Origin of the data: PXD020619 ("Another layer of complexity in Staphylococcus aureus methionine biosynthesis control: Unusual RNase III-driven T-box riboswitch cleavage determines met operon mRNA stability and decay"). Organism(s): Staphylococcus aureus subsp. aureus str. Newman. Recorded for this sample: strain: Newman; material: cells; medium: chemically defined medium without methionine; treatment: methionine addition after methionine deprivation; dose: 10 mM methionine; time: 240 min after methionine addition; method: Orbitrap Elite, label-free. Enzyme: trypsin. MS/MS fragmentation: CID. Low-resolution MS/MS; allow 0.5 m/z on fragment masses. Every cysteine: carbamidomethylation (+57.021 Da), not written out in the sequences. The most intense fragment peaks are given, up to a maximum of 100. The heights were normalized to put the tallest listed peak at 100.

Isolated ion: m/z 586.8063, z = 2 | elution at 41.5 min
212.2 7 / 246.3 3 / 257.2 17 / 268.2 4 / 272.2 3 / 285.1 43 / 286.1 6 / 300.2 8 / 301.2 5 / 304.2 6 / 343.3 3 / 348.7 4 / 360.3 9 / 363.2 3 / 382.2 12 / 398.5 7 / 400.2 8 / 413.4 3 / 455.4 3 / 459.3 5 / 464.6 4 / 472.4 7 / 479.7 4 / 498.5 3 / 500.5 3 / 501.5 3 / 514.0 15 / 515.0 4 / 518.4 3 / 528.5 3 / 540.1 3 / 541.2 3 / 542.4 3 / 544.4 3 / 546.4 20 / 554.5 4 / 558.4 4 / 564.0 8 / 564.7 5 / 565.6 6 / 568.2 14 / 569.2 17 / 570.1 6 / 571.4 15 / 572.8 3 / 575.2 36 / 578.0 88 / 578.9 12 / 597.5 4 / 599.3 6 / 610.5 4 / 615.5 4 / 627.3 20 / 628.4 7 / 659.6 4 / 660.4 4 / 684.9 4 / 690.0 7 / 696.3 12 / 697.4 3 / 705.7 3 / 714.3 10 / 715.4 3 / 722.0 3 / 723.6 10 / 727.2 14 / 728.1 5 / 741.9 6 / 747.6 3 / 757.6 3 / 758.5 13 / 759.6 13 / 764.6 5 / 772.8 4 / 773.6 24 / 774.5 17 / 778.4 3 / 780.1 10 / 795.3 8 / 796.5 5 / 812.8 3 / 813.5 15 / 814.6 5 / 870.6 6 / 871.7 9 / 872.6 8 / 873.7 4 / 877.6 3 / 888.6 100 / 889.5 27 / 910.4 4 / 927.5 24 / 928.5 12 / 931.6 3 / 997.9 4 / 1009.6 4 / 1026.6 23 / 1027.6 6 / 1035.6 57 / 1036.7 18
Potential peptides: {"HFDNISVNVK": "99%"}
Elemental formula: C52H81N15O16
Error: -0.4 ppm
Matched intensity: 58%
Cleavages seen: 8 of 9
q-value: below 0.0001
Ions assigned:
m/z 246.3: y2
m/z 360.3: y3
m/z 459.3: y4
m/z 546.4: y5
m/z 773.6: y7
m/z 888.6: y8
m/z 1035.6: y9
m/z 285.1: b2
m/z 400.2: b3
m/z 627.3: b5
m/z 714.3: b6
m/z 813.5: b7
m/z 927.5: b8
m/z 1026.6: b9
m/z 514.0: b9^2
m/z 870.6: y8-18
m/z 382.2: b3-18
m/z 696.3: b6-18
m/z 795.3: b7-18
m/z 910.4: b8-17
m/z 257.2: a2
m/z 578.0: prec-18^2
m/z 628.4: b5 isotope
m/z 715.4: b6 isotope
m/z 814.6: b7 isotope
m/z 889.5: y8 isotope
m/z 928.5: b8 isotope
m/z 1027.6: b9 isotope
m/z 1036.7: y9 isotope